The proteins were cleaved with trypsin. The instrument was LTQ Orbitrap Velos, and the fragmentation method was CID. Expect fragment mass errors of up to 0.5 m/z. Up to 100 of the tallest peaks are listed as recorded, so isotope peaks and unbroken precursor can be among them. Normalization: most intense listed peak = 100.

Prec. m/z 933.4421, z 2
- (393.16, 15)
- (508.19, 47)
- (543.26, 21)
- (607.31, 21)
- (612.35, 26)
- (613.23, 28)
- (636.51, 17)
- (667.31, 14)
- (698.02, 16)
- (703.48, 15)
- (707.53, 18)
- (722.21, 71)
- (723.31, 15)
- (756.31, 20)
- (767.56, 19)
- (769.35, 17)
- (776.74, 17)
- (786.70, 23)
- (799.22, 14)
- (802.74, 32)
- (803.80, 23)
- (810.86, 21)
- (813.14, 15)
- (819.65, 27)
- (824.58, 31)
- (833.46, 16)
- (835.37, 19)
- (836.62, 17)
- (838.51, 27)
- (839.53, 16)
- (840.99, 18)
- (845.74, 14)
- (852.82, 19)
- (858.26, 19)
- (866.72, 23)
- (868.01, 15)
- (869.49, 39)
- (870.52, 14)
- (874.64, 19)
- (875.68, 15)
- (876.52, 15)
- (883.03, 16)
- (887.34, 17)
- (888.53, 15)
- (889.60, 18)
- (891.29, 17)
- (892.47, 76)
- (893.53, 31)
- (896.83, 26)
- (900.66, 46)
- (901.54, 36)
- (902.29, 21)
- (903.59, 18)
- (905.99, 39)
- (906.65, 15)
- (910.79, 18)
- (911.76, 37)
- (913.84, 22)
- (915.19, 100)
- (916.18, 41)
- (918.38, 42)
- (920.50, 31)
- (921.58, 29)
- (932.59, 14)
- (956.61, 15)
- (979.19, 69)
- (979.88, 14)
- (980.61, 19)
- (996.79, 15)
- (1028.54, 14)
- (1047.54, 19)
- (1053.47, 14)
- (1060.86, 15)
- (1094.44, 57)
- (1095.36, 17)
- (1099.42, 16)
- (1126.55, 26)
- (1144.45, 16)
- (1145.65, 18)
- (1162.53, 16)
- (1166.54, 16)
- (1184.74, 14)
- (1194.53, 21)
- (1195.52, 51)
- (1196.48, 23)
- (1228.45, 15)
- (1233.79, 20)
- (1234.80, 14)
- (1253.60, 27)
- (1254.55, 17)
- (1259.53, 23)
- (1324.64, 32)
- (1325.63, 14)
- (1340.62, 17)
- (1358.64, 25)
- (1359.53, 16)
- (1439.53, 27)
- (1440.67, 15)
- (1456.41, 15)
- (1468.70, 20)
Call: LSILDETDSGLDVDAM(ox)R
Match probability: 0.99
Modifications: oxidation on M16 | Precursor error: -1.5 ppm | Intensity explained: 34% | Backbone bonds with an ion: 12 of 16 | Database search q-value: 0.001 | Observed mass: 1864.870 Da | Residues whose order the peaks leave open: L1-S2, A15-R17
Peak assignments: [(892.47, "y8"), (722.21, "y6"), (979.19, "y9"), (1094.44, "y10"), (1195.52, "y11"), (508.19, "y4"), (869.49, "b8-H2O"), (1324.64, "y12"), (893.53, "y8 isotope"), (1439.53, "y13"), (1126.55, "b11-H2O"), (1358.64, "b13"), (1196.48, "y11 isotope"), (1259.53, "b12"), (607.31, "y5"), (835.37, "y7"), (1340.62, "b13-H2O"), (1095.36, "y10 isotope"), (887.34, "b8"), (1359.53, "b13 isotope"), (1144.45, "b11"), (833.46, "y15++"), (723.31, "y6 isotope"), (393.16, "y3"), (1440.67, "y13 isotope"), (1325.63, "y12 isotope"), (870.52, "b8-H2O isotope")]